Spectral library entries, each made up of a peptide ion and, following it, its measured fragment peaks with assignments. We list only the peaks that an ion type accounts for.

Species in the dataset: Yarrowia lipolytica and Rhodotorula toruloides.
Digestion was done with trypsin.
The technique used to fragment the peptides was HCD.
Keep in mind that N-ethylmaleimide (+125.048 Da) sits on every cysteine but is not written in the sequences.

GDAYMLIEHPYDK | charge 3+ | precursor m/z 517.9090
(110.071, 6) (H immonium)
(129.102, 5) (y1-H2O)
(130.085, 4) (y1-NH3)
(136.075, 43) (Y immonium)
(145.060, 15) (a2)
(147.112, 8) (y1)
(173.055, 27) (b2)
(199.180, 8) (internal LI-CO)
(207.112, 26) (internal AY-CO)
(217.136, 31) (internal ML-CO)
(227.175, 5) (internal LI)
(235.107, 15) (internal AY)
(244.092, 22) (b3)
(245.131, 18) (internal ML)
(262.138, 8) (y2)
(267.115, 25) (internal YM-CO)
(295.110, 18) (internal YM)
(330.160, 4) (y5^2+)
(366.147, 11) (internal AYM)
(389.144, 5) (b4-H2O)
(408.192, 8) (internal YML)
(425.203, 6) (y3)
(436.879, 4) (y10^3+)
(451.224, 22) (y7^2+)
(479.232, 6) (internal AYML)
(507.765, 48) (y8^2+)
(511.906, 18) (prec-H2O^3+)
(522.255, 50) (y4)
(573.285, 100) (y9^2+)
(641.304, 9) (y5-H2O)
(654.816, 53) (y10^2+)
(659.313, 24) (y5)
(690.336, 46) (y11^2+)
(770.342, 9) (y6-H2O)
(788.354, 47) (y6)
(901.438, 67) (y7)
(1014.522, 51) (y8)
(1145.557, 16) (y9)
Match confidence: near certain, 99%

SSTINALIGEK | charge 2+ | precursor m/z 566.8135
(129.102, 10) (y1-H2O)
(130.086, 3) (y1-NH3)
(147.076, 13) (a2)
(147.112, 9) (y1)
(157.061, 2) (b2-H2O)
(175.071, 11) (b2)
(187.144, 20) (internal TI-CO)
(197.128, 8) (internal TI-H2O)
(215.139, 7) (internal TI)
(228.135, 2) (internal IN)
(258.109, 30) (b3-H2O)
(276.119, 6) (b3)
(276.156, 2) (y2)
(299.172, 6) (internal INA)
(311.169, 2) (internal TIN-H2O)
(329.181, 2) (internal TIN)
(333.177, 25) (y3)
(361.208, 3) (a4)
(371.193, 7) (b4-H2O)
(389.203, 2) (b4)
(400.217, 1) (internal TINA)
(412.254, 3) (internal INAL)
(429.258, 4) (y8^2+)
(446.262, 16) (y4)
(470.777, 21) (y9-H2O^2+)
(479.783, 3) (y9^2+)
(486.221, 2) (b5-NH3)
(557.262, 2) (b6-NH3)
(557.808, 3) (prec-H2O^2+)
(558.312, 4) (prec-H2O^2+ isotope)
(559.346, 15) (y5)
(574.278, 1) (b6)
(630.383, 22) (y6)
(727.403, 6) (y7-NH3)
(744.425, 100) (y7)
(840.486, 2) (y8-NH3)
(857.508, 38) (y8)
(958.556, 25) (y9)
(1045.582, 2) (y10)
Match confidence: near certain, 99%

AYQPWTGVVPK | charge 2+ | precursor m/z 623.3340
(129.101, 4) (y1-H2O)
(130.086, 1) (y1-NH3)
(136.075, 14) (Y immonium)
(147.111, 4) (y1)
(159.091, 2) (W immonium)
(207.112, 34) (a2)
(226.155, 2) (y2-H2O)
(235.107, 17) (b2)
(244.164, 16) (y2)
(292.128, 6) (internal YQ)
(343.232, 5) (y3)
(363.165, 12) (b3)
(393.732, 2) (y7^2+)
(442.256, 9) (y8^2+)
(497.278, 21) (y9-H2O^2+)
(499.323, 6) (y5)
(541.277, 10) (internal PWTGV)
(600.370, 5) (y6)
(640.344, 19) (internal PWTGVV)
(786.449, 7) (y7)
(865.485, 2) (y8-H2O)
(883.501, 100) (y8)
(994.534, 9) (y9-NH3)
(1011.559, 4) (y9)
Match confidence: near certain, 99%

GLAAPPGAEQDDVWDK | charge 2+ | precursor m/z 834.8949
(143.117, 5) (a2)
(171.112, 5) (b2)
(242.149, 20) (b3)
(262.139, 3) (y2)
(285.190, 3) (a4)
(313.187, 4) (b4)
(448.225, 3) (y3)
(630.280, 7) (y11^2+)
(662.307, 3) (y5)
(678.806, 100) (y12^2+)
(1162.492, 3) (y10)
(1259.557, 14) (y11)
(1356.603, 32) (y12)
Match confidence: near certain, 99%